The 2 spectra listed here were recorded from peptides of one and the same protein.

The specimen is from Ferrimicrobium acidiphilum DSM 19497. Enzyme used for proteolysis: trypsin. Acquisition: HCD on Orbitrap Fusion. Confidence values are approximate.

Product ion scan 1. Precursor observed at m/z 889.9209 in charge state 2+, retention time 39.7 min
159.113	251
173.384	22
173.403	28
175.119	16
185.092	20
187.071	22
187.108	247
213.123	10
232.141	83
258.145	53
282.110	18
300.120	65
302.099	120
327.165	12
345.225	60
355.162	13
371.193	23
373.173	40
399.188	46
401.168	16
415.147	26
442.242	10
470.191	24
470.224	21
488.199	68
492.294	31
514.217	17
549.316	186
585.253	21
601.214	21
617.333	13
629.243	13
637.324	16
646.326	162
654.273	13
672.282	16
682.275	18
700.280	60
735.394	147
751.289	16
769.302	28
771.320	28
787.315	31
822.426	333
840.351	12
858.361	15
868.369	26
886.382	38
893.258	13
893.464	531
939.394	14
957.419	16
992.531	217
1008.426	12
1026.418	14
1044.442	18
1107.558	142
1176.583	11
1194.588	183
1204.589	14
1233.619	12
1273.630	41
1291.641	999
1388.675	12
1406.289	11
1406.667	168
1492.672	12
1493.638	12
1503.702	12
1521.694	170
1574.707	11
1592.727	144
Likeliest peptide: SVADDPSDVASWGFLGR - 0.99
Fragment ions:
* 175.119 = y1
* 232.141 = y2
* 345.225 = y3
* 492.294 = y4
* 549.316 = y5
* 735.394 = y6
* 822.426 = y7
* 893.464 = y8
* 992.531 = y9
* 1107.558 = y10
* 1194.588 = y11
* 1291.641 = y12
* 646.326 = y12^2
* 1406.667 = y13
* 1521.694 = y14
* 1592.727 = y15
* 187.108 = b2
* 258.145 = b3
* 373.173 = b4
* 488.199 = b5
* 585.253 = b6
* 672.282 = b7
* 787.315 = b8
* 886.382 = b9
* 957.419 = b10
* 1044.442 = b11
* 1176.583 = y11-H2O
* 1273.630 = y12-H2O
* 637.324 = y12-H2O^2
* 1388.675 = y13-H2O
* 1503.702 = y14-H2O
* 355.162 = b4-H2O
* 470.191 = b5-H2O
* 654.273 = b7-H2O
* 769.302 = b8-H2O
* 868.369 = b9-H2O
* 159.113 = a2
* 185.092 = int(PS)
* 187.071 = int(AD)
* 282.110 = int(DPS-H2O)
* 300.120 = int(DPS)
* 302.099 = int(ADD)
* 399.188 = int(PSDV)
* 401.168 = int(VADD)
* 415.147 = int(DDPS)
* 470.224 = int(PSDVA)

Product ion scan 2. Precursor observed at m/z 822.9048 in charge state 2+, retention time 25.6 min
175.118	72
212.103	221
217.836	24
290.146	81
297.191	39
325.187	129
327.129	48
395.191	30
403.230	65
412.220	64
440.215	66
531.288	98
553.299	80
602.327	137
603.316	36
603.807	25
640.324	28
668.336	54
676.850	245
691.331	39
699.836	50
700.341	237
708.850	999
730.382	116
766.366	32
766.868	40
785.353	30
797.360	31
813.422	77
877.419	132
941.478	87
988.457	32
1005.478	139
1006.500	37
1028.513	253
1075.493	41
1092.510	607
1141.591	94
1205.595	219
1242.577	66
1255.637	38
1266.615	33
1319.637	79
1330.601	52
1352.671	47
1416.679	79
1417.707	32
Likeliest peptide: IDPNLSQM(+15.99)QAQIDR - 0.99
Fragment ions:
* 175.118 = y1
* 290.146 = y2
* 403.230 = y3
* 531.288 = y4
* 602.327 = y5
* 730.382 = y6
* 877.419 = y7
* 1005.478 = y8
* 1092.510 = y9
* 1205.595 = y10
* 1319.637 = y11
* 1416.679 = y12
* 708.850 = y12^2
* 766.366 = y13^2
* 440.215 = b4
* 553.299 = b5
* 640.324 = b6
* 1242.577 = b11
* 813.422 = y7-CH4SO
* 941.478 = y8-CH4SO
* 988.457 = y8-NH3
* 1028.513 = y9-CH4SO
* 1075.493 = y9-NH3
* 1141.591 = y10-CH4SO
* 1255.637 = y11-CH4SO
* 676.850 = y12-CH4SO^2
* 699.836 = y12-H2O^2
* 700.341 = y12-NH3^2
* 412.220 = a4
* 212.103 = int(PN)
* 325.187 = int(PNL)
* 327.129 = int(DPN)
* 766.868 = y13^2 isotope

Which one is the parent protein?
SPBc2 prophage-derived glycosyltransferase SunS (sunS1, A0A0D8FWE2).

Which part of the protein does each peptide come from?
SVADDPSDVASWGFLGR (296-312), IDPNLSQMQAQIDR (455-468).

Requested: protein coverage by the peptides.
In residues: 31 of 498, or 6%.